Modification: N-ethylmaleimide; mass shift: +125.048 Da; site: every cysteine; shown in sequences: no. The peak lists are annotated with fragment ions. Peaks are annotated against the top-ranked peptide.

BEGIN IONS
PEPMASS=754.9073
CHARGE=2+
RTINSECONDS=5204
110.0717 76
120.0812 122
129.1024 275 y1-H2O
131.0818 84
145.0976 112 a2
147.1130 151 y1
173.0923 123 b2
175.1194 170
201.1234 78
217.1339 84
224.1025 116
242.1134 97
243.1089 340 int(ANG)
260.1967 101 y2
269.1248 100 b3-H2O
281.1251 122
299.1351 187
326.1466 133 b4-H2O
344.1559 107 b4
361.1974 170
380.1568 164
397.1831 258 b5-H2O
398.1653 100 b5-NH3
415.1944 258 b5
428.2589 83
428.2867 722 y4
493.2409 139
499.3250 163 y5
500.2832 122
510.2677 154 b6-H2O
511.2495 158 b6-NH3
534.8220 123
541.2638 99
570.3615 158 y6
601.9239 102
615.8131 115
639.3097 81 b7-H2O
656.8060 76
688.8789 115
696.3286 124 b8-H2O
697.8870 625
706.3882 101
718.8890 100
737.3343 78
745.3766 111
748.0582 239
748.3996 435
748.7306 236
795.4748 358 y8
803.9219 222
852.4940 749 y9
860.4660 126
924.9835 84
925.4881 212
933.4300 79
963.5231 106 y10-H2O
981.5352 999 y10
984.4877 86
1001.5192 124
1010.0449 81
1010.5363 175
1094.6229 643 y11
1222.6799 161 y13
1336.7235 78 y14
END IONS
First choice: TANGAIEGPQAAPAIK
How sure: 99%
Monoisotopic mass: 1507.7995 Da
Bonds covered: 12 of 15
Species: Drosophila melanogaster
Neutral mass: 1507.800 Da

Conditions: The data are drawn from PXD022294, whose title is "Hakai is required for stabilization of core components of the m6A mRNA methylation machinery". Sample origin: Drosophila melanogaster. Sample conditions: strain: S2R+; material: cells; genotype: control knockdown (lacZ dsRNA). enzyme=trypsin. Measured on Q Exactive Plus (HCD).